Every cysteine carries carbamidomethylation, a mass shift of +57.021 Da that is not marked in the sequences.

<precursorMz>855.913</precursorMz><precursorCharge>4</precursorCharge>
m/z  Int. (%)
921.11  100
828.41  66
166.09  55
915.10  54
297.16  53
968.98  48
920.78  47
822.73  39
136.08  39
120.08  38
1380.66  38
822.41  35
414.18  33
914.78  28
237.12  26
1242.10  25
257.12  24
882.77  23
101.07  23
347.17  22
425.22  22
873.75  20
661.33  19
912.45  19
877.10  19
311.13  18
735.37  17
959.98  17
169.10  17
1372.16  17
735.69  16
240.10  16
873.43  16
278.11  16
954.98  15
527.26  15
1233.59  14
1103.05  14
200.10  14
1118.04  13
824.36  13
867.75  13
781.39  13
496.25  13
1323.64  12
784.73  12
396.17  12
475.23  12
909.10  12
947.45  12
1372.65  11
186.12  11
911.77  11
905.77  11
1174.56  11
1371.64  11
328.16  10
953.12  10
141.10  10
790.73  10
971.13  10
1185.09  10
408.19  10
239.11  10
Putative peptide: EFHLEYDKLEERPHLPSTFNYNPAQQAF (90%)
PTMs: none
Elemental formula: C157H222N40O47
Calculated mass: 3419.6211 Da
Bond coverage: 11 of 27
Ion assignments: y1 = 166.09, y2 = 237.12, y6 = 661.33, b3 = 414.18, b4 = 527.26, b14^2 = 912.45, b15^2 = 968.98, b19^2 = 1185.09, b20^2 = 1242.10, b20^3 = 828.41, b21^2 = 1323.64, b21^3 = 882.77, b22^2 = 1380.66, b22^3 = 920.78, b23^3 = 953.12, y3-H2O = 347.17, y4-H2O = 475.23, b3-H2O = 396.17, b15-H2O^2 = 959.98, b18-NH3^2 = 1103.05, b20-NH3^2 = 1233.59, b22-H2O^2 = 1371.64, int PA-CO = 141.10, int PA = 169.10, int AQ = 200.10, int QQ = 257.12, int NY = 278.11, int PAQ = 297.16, int AQQ = 328.16, int PAQQ = 425.22, int PAQQA = 496.25, imm(Q) = 101.07, imm(F) = 120.08, imm(Y) = 136.08, b22^3+i = 921.11

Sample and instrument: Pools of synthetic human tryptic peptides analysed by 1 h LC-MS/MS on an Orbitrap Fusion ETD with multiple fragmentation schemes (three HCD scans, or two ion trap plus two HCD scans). Experimental condition: run type: standard. Fragmentation technique: HCD. These are synthetic peptides, not a digest.